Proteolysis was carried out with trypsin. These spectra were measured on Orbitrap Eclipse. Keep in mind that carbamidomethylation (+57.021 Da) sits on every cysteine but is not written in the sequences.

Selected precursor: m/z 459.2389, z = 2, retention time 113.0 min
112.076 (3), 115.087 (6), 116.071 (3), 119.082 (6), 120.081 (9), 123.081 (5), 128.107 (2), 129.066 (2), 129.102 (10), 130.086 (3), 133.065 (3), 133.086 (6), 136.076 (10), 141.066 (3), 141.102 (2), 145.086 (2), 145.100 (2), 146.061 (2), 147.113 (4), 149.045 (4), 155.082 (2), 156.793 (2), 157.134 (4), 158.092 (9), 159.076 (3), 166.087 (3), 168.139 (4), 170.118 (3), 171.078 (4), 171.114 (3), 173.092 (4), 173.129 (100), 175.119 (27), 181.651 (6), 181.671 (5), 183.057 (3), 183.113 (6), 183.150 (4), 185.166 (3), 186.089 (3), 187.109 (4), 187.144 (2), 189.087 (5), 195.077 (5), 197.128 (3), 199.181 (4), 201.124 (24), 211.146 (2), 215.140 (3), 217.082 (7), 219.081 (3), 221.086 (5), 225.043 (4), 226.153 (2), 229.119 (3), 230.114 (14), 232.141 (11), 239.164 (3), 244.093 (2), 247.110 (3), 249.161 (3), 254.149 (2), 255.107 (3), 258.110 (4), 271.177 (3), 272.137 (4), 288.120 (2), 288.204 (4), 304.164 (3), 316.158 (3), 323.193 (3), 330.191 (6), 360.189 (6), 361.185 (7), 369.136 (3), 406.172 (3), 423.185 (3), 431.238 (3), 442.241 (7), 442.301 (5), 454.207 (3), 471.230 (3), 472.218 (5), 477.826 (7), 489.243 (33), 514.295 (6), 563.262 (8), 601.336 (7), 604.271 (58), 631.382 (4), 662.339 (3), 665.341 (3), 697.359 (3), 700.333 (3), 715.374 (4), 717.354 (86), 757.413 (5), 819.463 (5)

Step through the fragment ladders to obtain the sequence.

Since the precursor at m/z 459.2389 has charge 2+, its neutral mass is 916.463 Da.

From a start of water plus a proton (19.018), the y ions read from the C-terminal end:
y1 175.119: +156.101 = R
y2 232.141: +57.022 = G
y3 361.185: +129.044 = E
y4 489.243: +128.058 = Q
y5 604.271: +115.028 = D
y6 717.354: +113.083 = L/I
MH+ - last y ion: 200.12 = a gap that fits L/I + S, or T + V (order open)

Together the steps give <200.12>LDQEGR, with each open stretch written as its mass. Any L could be I.

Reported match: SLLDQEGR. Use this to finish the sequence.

Gap 200.12 -> SL (200.116)
Whole peptide: calculated 916.461 Da, measured 916.463.

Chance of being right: 99%
Peak assignments:
m/z 175.12: y1
m/z 232.14: y2
m/z 361.19: y3
m/z 489.24: y4
m/z 604.27: y5
m/z 717.35: y6
m/z 201.12: b2
m/z 158.09: y1-NH3
m/z 471.23: y4-H2O
m/z 472.22: y4-NH3
m/z 700.33: y6-NH3
m/z 183.11: b2-H2O
m/z 173.13: a2
m/z 229.12: internal LD
m/z 230.11: internal QE-CO
m/z 244.09: internal DQ
m/z 258.11: internal QE